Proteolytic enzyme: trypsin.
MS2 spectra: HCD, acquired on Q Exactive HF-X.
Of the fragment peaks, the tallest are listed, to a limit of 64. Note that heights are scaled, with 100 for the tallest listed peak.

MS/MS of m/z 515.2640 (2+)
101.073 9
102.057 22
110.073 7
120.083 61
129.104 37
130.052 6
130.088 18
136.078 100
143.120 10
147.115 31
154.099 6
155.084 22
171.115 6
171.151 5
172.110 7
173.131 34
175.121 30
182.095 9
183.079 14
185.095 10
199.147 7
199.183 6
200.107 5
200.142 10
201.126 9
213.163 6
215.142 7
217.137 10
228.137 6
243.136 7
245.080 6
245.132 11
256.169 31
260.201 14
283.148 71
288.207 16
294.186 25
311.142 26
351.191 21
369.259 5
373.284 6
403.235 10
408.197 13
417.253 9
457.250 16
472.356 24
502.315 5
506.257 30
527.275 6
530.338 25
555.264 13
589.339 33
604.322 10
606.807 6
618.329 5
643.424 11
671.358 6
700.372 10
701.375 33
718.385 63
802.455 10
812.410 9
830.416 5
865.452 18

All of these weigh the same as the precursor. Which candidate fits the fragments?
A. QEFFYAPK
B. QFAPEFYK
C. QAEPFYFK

C, QAEPFYFK. Looking at matched b and y ions, we get 1 for A, 2 for B and 8 for C.

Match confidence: very strong
Marked peaks:
m/z 101.07: a1
m/z 102.06: Imm-E
m/z 120.08: Imm-F
m/z 129.10: y1-H2O
m/z 130.09: y1-NH3
m/z 136.08: Imm-Y
m/z 147.12: y1
m/z 172.11: a2
m/z 182.10: b2-H2O
m/z 183.08: b2-NH3
m/z 200.11: b2
m/z 294.19: y2
m/z 311.14: b3-H2O
m/z 351.19: y5(2+)
m/z 408.20: b4-H2O
m/z 457.25: y3
m/z 506.26: parent-H2O(2+)
m/z 555.26: b5-H2O
m/z 604.32: y4
m/z 701.38: y5
m/z 812.41: y6-H2O
m/z 830.42: y6